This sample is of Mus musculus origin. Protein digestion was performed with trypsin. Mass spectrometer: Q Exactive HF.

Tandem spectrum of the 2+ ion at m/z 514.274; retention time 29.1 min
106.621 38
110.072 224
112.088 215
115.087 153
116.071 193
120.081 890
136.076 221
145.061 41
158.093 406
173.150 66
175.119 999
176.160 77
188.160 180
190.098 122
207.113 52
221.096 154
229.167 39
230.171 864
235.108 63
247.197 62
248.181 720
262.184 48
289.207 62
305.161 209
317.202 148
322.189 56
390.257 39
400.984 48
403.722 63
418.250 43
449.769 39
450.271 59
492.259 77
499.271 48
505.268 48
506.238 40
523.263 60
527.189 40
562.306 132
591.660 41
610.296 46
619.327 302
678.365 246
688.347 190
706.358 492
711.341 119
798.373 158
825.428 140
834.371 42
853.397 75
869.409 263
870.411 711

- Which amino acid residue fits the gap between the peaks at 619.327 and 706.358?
  A residue mass of 87.032, that of serine (S), matches the observed gap of 87.031.

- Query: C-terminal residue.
  R = arginine.

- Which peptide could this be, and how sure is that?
  [TMT6plex]-STSGGSFR 0.99

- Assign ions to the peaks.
  112.09 [imm. R-NH3]; 120.08 [imm. F]; 145.06 [int. SG]; 158.09 [y1-NH3]; 175.12 [y1]; 207.11 [int. SF-CO]; 230.17 [whole tag]; 235.11 [int. SF]; 289.21 [a1]; 305.16 [y2-NH3]; 317.20 [b1]; 322.19 [y2]; 390.26 [a2]; 418.25 [b2]; 505.27 [precursor-H2O 2+]; 506.24 [y5-NH3]; 523.26 [y5]; 562.31 [b4]; 610.30 [y6]; 619.33 [b5]; 678.37 [a6]; 688.35 [b6-H2O]; 706.36 [b6]; 711.34 [y7]

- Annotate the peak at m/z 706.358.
  The annotation at m/z 706.358 is b6, which stands for the first 6 residues (STSGGS), charge 1+.

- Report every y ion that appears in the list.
  y1, y2, y5, y6 and y7.

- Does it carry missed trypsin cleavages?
  No site was missed.